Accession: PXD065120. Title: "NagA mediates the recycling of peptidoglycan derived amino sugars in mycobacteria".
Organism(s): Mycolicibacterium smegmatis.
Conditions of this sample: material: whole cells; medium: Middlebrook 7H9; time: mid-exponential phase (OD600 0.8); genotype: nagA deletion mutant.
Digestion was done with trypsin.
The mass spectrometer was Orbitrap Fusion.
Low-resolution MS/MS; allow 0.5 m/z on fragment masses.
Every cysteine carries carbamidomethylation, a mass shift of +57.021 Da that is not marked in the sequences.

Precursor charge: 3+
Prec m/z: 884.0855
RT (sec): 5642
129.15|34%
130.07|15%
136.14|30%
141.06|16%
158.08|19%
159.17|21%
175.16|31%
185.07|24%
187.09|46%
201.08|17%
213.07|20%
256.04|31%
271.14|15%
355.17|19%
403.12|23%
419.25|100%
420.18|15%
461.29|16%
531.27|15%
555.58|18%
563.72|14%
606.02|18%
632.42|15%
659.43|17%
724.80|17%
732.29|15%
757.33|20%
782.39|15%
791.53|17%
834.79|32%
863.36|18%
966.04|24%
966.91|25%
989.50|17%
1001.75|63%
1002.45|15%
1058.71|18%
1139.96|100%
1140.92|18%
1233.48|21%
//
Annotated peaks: 1139.96 y19 2+, 419.25 y3, 1001.75 y17 2+, 187.09 b2, 834.79 y14 2+, 175.16 y1, 256.04 b3-H2O, 136.14 Imm-Y, 966.04 y16 2+, 159.17 a2, 158.08 y1-NH3, 355.17 b4-H2O, 863.36 y7-H2O, 791.53 y13 2+, 782.39 y6, 420.18 y3 13C, 563.72 b11 2+
Best candidate: GESVYLAYVSGNRDEEVFTDPFR
Probability correct: 0.90
Mods: none; Chemical formula: C118H172N30O40; Mass error: -0.0 ppm; Intensity explained: 58%; Backbone bonds with an ion: 10 of 22; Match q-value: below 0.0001; Source protein: Steroid C26-monooxygenase (MSMEG_1429, A0QSC5); Protein's organism: Mycolicibacterium smegmatis; Order not fixed by the main ion series: G1-E2, S3-V4, Y5-L6, Y8-V9, N12-V17, F18-D20, P21-F22